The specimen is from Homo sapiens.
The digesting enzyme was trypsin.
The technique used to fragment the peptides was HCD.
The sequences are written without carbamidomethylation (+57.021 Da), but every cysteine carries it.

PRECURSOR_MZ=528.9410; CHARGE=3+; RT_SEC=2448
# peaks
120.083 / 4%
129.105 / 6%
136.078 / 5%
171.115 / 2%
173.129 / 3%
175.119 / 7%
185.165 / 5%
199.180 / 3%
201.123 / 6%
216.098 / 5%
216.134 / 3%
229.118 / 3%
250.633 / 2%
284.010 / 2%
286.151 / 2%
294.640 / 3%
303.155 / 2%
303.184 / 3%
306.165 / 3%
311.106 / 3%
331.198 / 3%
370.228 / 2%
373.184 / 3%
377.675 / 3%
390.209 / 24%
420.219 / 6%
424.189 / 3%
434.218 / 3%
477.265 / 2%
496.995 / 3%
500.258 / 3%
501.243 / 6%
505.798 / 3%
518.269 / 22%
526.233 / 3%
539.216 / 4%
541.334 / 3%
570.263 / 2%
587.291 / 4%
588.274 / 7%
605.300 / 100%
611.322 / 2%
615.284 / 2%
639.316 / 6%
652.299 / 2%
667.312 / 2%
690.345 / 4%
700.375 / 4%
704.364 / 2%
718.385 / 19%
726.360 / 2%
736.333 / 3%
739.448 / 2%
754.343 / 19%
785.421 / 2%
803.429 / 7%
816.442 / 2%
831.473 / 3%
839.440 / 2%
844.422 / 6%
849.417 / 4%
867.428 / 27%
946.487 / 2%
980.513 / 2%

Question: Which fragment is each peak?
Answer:
| m/z | ion |
|---|---|
| 175.12 | y1 |
| 390.21 | y3 |
| 518.27 | y4 |
| 605.30 | y5 |
| 303.16 | y5^2 |
| 718.39 | y6 |
| 831.47 | y7 |
| 946.49 | y8 |
| 216.13 | b2 |
| 526.23 | b4 |
| 639.32 | b5 |
| 754.34 | b6 |
| 377.68 | b6^2 |
| 867.43 | b7 |
| 434.22 | b7^2 |
| 980.51 | b8 |
| 286.15 | y2-NH3 |
| 373.18 | y3-NH3 |
| 500.26 | y4-H2O |
| 501.24 | y4-NH3 |
| 250.63 | y4-H2O^2 |
| 587.29 | y5-H2O |
| 588.27 | y5-NH3 |
| 294.64 | y5-NH3^2 |
| 700.38 | y6-H2O |
| 690.35 | b6-CH4SO |
| 736.33 | b6-H2O |
| 803.43 | b7-CH4SO |
| 849.42 | b7-H2O |
| 611.32 | a5 |
| 173.13 | internal-LS-CO |
| 201.12 | internal-LS |
| 216.10 | internal-SQ |
| 229.12 | internal-LD |
| 311.11 | internal-M[Oxidation]Y |
| 424.19 | internal-M[Oxidation]YL |
| 539.22 | internal-M[Oxidation]YLD |
| 136.08 | Imm-Y |

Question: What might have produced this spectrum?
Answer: SKM[Oxidation]YLDLLSQSQR
Conf.: confident

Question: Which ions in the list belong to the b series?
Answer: b2, b4, b5, b6, b7 and b8.